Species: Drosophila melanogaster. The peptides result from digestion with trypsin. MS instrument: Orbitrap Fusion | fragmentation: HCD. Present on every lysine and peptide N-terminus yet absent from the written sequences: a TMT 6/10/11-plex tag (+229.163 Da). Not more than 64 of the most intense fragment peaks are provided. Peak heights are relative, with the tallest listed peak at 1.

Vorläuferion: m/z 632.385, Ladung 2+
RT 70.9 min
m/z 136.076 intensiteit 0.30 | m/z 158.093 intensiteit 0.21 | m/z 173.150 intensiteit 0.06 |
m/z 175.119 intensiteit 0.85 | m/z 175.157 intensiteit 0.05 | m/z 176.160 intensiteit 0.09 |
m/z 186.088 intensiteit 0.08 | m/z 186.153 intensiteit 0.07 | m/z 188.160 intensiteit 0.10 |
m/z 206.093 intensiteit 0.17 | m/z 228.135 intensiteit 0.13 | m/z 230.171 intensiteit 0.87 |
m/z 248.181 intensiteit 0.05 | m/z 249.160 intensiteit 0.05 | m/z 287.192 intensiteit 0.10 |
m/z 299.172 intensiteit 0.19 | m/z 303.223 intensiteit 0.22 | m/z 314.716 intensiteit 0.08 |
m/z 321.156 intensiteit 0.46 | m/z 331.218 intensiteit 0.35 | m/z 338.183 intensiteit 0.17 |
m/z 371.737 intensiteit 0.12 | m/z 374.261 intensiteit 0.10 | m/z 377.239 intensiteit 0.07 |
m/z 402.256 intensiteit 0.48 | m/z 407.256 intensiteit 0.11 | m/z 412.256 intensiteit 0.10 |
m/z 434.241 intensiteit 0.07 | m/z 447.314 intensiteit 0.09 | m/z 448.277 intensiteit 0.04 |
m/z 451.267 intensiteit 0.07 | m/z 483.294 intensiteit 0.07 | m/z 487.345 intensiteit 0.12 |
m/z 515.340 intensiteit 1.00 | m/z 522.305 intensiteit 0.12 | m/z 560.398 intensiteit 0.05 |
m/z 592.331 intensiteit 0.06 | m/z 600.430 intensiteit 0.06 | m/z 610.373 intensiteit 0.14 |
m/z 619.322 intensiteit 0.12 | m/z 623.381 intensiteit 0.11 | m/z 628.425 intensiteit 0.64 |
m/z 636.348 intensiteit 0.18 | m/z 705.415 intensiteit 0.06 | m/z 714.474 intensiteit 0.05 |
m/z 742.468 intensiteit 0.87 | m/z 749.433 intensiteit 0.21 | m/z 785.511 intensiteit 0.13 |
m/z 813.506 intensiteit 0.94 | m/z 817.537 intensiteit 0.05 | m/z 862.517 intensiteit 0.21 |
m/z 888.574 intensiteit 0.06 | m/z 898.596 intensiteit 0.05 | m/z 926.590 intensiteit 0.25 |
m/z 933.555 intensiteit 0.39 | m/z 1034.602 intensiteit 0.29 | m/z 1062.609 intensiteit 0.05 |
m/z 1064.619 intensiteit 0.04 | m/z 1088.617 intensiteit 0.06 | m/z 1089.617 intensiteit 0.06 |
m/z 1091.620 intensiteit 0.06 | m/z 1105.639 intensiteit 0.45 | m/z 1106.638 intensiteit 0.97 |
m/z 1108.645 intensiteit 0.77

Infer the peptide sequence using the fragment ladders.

The precursor is at m/z 632.385, its charge is 2+, and its neutral mass is 1262.755 Da.

Here is the y series, read from the C-terminus and starting from water plus a proton (19.018):
y1 175.119: +156.101 = R
y2 338.183: +163.064 = Y
y3 451.267: +113.084 = L/I
y4 522.305: +71.038 = A
y5 636.348: +114.043 = N
y6 749.433: +113.085 = L/I
y7 862.517: +113.084 = L/I
y8 933.555: +71.038 = A
From the end of the y ladder to the whole peptide (MH+): 330.21 = T with the terminal +229.16

Stepping through the b ions from the N-terminus, beginning from a proton (1.007):
b1 331.218: +330.211 = T with the terminal +229.16
b2 402.256: +71.038 = A
b3 515.340: +113.084 = L/I
b4 628.425: +113.085 = L/I
b5 742.468: +114.043 = N
b6 813.506: +71.038 = A
b7 926.590: +113.084 = L/I
Interval from the last b ion to the full peptide (MH+ less H2O): 319.16 = tentatively R + Y, order unknown

So the match is TALINAIYR, and its mass works out to 1262.755 Da. The steps do not tell L from I, so the letters chosen there are not shown by the ladders.

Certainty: 0.99
Annotation:
136.076 imm. Y
158.093 y1-NH3
175.119 y1
186.088 int NA
228.135 int IN
230.171 cleaved tag
299.172 int INA
303.223 a1
321.156 y2-NH3
331.218 b1
338.183 y2
374.261 a2
402.256 b2
412.256 int ALIN
434.241 y3-NH3
451.267 y3
487.345 a3
515.340 b3
522.305 y4
600.430 a4
619.322 y5-NH3
623.381 precursor-H2O++
628.425 b4
636.348 y5
714.474 a5
742.468 b5
749.433 y6
785.511 a6
813.506 b6
862.517 y7
898.596 a7
926.590 b7
933.555 y8